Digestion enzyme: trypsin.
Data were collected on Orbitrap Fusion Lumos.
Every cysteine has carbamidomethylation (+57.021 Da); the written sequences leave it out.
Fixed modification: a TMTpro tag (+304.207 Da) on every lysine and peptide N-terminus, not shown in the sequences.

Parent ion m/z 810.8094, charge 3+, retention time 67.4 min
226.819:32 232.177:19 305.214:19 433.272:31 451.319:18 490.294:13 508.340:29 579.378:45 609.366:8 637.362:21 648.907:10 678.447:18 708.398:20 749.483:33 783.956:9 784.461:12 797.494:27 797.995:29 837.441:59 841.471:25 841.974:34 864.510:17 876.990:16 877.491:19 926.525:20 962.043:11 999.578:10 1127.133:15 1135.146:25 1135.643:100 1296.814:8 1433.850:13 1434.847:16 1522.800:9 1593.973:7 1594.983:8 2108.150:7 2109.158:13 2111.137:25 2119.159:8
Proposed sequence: QGFAEPSLKDAVAGK
Confidence in the match: almost certain, 99%
Elemental formula: C91[13C]21H183N21[15N]6O31
Monoisotopic mass: 2429.4100 Da
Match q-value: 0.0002
Fragment matches: 305.214 = intact tag, 433.272 = b1+, 451.319 = y1+, 490.294 = b2+, 508.340 = y2+, 579.378 = y3+, 609.366 = a3+, 637.362 = b3+, 648.907 = y7++, 678.447 = y4+, 708.398 = b4+, 749.483 = y5+, 783.956 = b9++, 784.461 = b9++ isotope, 797.494 = y10++, 797.995 = y10++ isotope, 837.441 = b5+, 841.471 = b10++, 841.974 = b10++ isotope, 864.510 = y6+, 876.990 = b11++, 877.491 = b11++ isotope, 926.525 = b12++, 962.043 = b13++, 999.578 = y14++, 1296.814 = y7+, 1593.973 = y10+, 1594.983 = y10+ isotope